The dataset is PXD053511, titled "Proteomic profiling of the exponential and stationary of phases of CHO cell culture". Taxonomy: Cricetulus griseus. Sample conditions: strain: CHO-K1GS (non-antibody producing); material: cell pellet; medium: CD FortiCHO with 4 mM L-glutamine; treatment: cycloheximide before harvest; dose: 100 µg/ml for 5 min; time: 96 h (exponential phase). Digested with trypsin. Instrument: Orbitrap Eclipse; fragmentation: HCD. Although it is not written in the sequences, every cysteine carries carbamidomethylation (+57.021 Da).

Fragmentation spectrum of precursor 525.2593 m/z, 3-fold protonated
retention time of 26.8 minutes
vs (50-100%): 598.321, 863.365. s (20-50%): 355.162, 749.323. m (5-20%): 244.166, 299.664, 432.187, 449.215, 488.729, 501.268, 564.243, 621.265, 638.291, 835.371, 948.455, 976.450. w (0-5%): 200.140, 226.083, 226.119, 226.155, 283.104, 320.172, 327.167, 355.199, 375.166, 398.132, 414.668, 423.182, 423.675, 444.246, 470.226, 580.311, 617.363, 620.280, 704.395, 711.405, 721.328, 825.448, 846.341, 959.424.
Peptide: RYEDGQNLPGAEPK, probability 99%
Molecular formula: C67H104N20O24 | Share of listed intensity explained: 91% | Backbone bonds with an ion: 10 of 13 | Order taken from the database: R1-Y2, A11-E12, P13-K14
Fragment assignments: y6 at 598.321 | b7 at 863.365 | b6 at 749.323 | int PGAE at 355.162 | y6++ at 299.664 | y2 at 244.166 | b4 at 564.243 | y5 at 501.268 | b5 at 621.265 | b8++ at 488.729 | b8 at 976.450 | b3 at 449.215 | b7++ at 432.187 | a8 at 948.455 | a7 at 835.371 | b7-NH3 at 846.341 | y8 at 825.448 | int PGA at 226.119 | b2 at 320.172 | y6-H2O at 580.311 | y7 at 711.405 | y2-H2O at 226.155 | y3-H2O at 355.199 | b7-NH3++ at 423.675 | b7-H2O++ at 423.182 | b6++ at 375.166 | a6 at 721.328 | b8-NH3 at 959.424 | y4 at 444.246